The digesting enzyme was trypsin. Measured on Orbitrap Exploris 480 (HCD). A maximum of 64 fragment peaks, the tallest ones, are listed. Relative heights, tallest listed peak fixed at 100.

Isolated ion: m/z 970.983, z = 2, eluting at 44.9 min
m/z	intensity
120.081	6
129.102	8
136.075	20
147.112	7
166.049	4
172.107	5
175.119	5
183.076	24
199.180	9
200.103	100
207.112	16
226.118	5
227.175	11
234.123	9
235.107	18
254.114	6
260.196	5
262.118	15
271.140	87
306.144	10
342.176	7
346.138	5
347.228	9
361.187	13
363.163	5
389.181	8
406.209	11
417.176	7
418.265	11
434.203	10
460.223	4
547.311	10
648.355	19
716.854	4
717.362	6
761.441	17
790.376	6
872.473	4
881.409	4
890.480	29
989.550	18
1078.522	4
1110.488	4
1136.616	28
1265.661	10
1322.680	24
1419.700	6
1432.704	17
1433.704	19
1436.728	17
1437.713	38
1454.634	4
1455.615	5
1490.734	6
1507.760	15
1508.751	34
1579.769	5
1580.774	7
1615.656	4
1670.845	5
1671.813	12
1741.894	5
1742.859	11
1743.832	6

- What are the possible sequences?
  AQAYANGEFVELTEASLK 99%

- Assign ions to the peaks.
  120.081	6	immonium F
129.102	8	y1-H2O
136.075	20	immonium Y
147.112	7	y1
166.049	4	unknown
172.107	5	a2
175.119	5	unknown
183.076	24	b2-NH3
199.180	9	unknown
200.103	100	b2
207.112	16	int(AY-CO)
226.118	5	unknown
227.175	11	unknown
234.123	9	unknown
235.107	18	int(AY)
254.114	6	b3-NH3
260.196	5	y2
262.118	15	unknown
271.140	87	b3
306.144	10	int(AYA)
342.176	7	unknown
346.138	5	unknown
347.228	9	y3
361.187	13	unknown
363.163	5	int(QAY)
389.181	8	unknown
406.209	11	a4
417.176	7	b4-NH3
418.265	11	y4
434.203	10	b4
460.223	4	unknown
547.311	10	y5
648.355	19	y6
716.854	4	unknown
717.362	6	unknown
761.441	17	y7
790.376	6	unknown
872.473	4	y8-H2O
881.409	4	unknown
890.480	29	y8
989.550	18	y9
1078.522	4	unknown
1110.488	4	unknown
1136.616	28	y10
1265.661	10	y11
1322.680	24	y12
1419.700	6	y13-NH3
1432.704	17	unknown
1433.704	19	unknown
1436.728	17	y13
1437.713	38	unknown
1454.634	4	unknown
1455.615	5	unknown
1490.734	6	y14-NH3
1507.760	15	y14
1508.751	34	unknown
1579.769	5	unknown
1580.774	7	unknown
1615.656	4	unknown
1670.845	5	unknown
1671.813	12	unknown
1741.894	5	unknown
1742.859	11	unknown
1743.832	6	unknown

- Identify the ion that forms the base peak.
  The peak at m/z 200.103 is the ion b2, which here means the first 2 residues (AQ), charge 1+.

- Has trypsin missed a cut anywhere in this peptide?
  It has none.